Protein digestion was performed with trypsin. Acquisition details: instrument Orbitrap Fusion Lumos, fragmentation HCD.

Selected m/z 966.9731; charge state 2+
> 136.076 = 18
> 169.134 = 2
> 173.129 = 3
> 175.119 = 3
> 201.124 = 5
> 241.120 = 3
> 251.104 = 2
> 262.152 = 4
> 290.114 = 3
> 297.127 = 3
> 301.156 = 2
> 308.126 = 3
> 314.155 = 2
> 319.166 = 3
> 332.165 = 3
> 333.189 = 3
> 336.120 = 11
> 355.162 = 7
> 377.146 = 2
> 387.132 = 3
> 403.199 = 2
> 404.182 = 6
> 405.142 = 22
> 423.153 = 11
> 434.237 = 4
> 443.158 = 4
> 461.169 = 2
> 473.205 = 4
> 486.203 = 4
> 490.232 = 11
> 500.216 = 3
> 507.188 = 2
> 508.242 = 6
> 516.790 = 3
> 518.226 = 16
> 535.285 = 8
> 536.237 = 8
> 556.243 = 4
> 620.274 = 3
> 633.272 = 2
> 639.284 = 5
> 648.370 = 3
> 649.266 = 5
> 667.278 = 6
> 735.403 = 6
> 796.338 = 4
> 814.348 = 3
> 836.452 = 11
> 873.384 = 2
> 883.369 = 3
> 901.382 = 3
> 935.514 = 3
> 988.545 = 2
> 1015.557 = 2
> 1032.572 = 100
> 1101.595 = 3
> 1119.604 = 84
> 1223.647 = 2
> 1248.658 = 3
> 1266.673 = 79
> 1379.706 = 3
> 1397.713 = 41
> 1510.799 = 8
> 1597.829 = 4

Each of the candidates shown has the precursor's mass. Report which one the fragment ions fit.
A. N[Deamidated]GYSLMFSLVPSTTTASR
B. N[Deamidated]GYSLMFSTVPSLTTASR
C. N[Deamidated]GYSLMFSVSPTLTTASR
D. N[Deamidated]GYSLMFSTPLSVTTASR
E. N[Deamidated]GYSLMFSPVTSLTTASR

Chosen: E (N[Deamidated]GYSLMFSPVTSLTTASR).

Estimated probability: 0.99
Ions assigned:
- 136.076: Y immonium
- 173.129: int. SL-CO
- 175.119: y1
- 201.124: int. SL
- 251.104: int. YS
- 262.152: y2
- 308.126: a3
- 314.155: int. SLM-H2O
- 332.165: int. SLM
- 333.189: y3
- 336.120: b3
- 405.142: b4-H2O
- 423.153: b4
- 434.237: y4
- 508.242: a5
- 516.790: y10^2
- 518.226: b5-H2O
- 535.285: y5
- 536.237: b5
- 639.284: a6
- 648.370: y6
- 649.266: b6-H2O
- 667.278: b6
- 735.403: y7
- 796.338: b7-H2O
- 814.348: b7
- 836.452: y8
- 873.384: a8
- 883.369: b8-H2O
- 901.382: b8
- 935.514: y9
- 1032.572: y10
- 1101.595: y11-H2O
- 1119.604: y11
- 1248.658: y12-H2O
- 1266.673: y12
- 1379.706: y13-H2O
- 1397.713: y13
- 1510.799: y14
- 1597.829: y15